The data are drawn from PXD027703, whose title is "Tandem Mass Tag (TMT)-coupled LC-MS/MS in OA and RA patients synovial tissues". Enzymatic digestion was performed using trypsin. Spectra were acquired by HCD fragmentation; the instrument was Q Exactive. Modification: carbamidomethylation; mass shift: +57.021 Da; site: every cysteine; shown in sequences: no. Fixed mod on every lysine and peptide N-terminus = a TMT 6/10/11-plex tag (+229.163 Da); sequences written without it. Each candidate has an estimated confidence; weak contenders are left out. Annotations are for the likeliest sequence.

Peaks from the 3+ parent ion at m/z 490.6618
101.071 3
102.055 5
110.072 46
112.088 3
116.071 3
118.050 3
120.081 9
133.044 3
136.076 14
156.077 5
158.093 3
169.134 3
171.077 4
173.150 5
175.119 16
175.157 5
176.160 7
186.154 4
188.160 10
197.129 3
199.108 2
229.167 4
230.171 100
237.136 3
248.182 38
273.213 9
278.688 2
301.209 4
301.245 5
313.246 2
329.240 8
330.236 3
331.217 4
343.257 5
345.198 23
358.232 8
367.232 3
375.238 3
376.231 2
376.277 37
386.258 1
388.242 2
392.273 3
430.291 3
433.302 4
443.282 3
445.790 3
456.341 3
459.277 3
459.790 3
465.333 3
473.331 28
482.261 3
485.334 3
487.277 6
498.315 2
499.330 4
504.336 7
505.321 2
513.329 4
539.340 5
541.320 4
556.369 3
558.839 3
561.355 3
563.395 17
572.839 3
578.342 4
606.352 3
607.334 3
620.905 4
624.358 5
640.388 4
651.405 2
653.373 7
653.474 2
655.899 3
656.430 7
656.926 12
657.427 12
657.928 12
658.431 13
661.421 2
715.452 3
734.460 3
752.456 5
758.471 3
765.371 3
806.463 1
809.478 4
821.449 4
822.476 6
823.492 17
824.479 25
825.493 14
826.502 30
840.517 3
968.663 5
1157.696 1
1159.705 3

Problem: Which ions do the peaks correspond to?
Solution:
intact tag	230.17
y1	376.28
y2	473.33
b1	345.20
y6^2+	563.40
b6-17^2+	539.34
b4	640.39
a3	513.33
b3	541.32
b5^2+	499.33
y4^2+	465.33

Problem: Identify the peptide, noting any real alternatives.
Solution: DPVVKPK [good]

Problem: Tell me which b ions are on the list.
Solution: b1, b3, b4 and b5.

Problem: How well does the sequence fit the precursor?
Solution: The error is +3.4 ppm, given a calculated m/z of 490.6601.